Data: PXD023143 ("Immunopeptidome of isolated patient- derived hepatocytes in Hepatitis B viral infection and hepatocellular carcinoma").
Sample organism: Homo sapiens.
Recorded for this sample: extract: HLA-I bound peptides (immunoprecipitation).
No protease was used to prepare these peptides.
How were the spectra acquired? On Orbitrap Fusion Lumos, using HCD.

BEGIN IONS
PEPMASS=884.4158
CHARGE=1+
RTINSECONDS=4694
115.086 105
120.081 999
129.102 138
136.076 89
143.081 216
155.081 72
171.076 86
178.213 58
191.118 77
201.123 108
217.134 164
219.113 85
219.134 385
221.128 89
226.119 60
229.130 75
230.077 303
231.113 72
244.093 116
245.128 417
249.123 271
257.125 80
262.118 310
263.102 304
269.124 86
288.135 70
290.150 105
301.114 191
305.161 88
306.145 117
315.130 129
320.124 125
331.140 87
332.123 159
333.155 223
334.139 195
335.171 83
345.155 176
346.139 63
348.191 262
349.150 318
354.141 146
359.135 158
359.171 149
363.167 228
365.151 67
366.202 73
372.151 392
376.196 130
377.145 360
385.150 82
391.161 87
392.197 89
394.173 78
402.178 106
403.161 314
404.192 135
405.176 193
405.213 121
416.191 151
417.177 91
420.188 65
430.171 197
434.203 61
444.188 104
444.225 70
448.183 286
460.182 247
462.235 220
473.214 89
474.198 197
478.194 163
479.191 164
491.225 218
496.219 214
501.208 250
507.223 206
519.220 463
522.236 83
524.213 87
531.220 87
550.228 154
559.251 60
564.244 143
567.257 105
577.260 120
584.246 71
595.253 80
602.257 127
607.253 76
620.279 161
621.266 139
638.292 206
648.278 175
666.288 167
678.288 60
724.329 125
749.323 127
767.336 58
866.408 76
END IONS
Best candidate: AAFDGGFTV
Match confidence: high, 99%
Elemental formula: C41H57N9O13
Calculated monoisotopic mass: 883.4076 Da
Precursor error: +1.1 ppm
Intensity explained: 42%
Source protein: Lon protease homolog 2, peroxisomal (LONP2, Q86WA8)
Residues: 833-841
Organism: Homo sapiens
Neutral mass: 883.409 Da
Residues the ladder does not order: none
Peak labels: y2 = 219.134, y3 = 366.202, b2 = 143.081, b3 = 290.150, b4 = 405.176, b6 = 519.220, b7 = 666.288, b8 = 767.336, y2-H2O = 201.123, y3-H2O = 348.191, y4-H2O = 405.213, y5-H2O = 462.235, y6-H2O = 577.260, y7-H2O = 724.329, b5-H2O = 444.188, b6-H2O = 501.208, b7-H2O = 648.278, b8-H2O = 749.323, a2 = 115.086, a6 = 491.225, a7 = 638.292, p-H2O = 866.408, DGG internal = 230.077, GGF internal = 262.118, GFT-H2O internal = 288.135, GFT internal = 306.145, FDG internal = 320.124, AFD internal = 334.139, GGFT internal = 363.167, FDGG internal = 377.145, AFDG internal = 391.161, immonium F = 120.081